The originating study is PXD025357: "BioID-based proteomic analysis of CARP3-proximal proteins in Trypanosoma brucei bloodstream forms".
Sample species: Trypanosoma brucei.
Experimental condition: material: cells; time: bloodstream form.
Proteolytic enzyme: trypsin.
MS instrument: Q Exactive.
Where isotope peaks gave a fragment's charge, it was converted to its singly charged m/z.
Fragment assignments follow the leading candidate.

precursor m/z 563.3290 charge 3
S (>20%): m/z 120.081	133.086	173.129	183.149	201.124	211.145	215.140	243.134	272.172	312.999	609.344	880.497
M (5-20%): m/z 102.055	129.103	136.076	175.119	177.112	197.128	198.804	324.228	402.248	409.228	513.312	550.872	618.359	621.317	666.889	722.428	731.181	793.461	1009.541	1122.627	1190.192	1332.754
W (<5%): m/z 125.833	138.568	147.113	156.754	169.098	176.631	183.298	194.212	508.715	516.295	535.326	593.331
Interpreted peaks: 102.06 a(1), 173.13 internal IS-CO, 175.12 y(1), 183.15 internal LP-CO, 201.12 internal IS, 211.15 internal LP, 215.14 a(2), 243.13 b(2), 272.17 y(2), 324.23 internal LLP, 409.23 y(3), 609.34 y(5), 618.36 y(11)++, 666.89 y(12)++, 722.43 y(6), 793.46 y(7), 880.50 y(8), 1009.54 y(9), 1122.63 y(10), 1332.75 y(12)
Candidate peptides:
1. ELLPLLESAISLHPR (99%)
Modified residues: none
Calculated monoisotopic mass: 1686.9669 Da
Error: -1.0 ppm
Bonds covered: 12 of 14
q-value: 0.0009
Protein match: Uncharacterized protein (Tb09.160.5530, Q38EJ5)
Protein positions: 237-251
Taxon: Trypanosoma brucei
Neutral mass: 1686.965 Da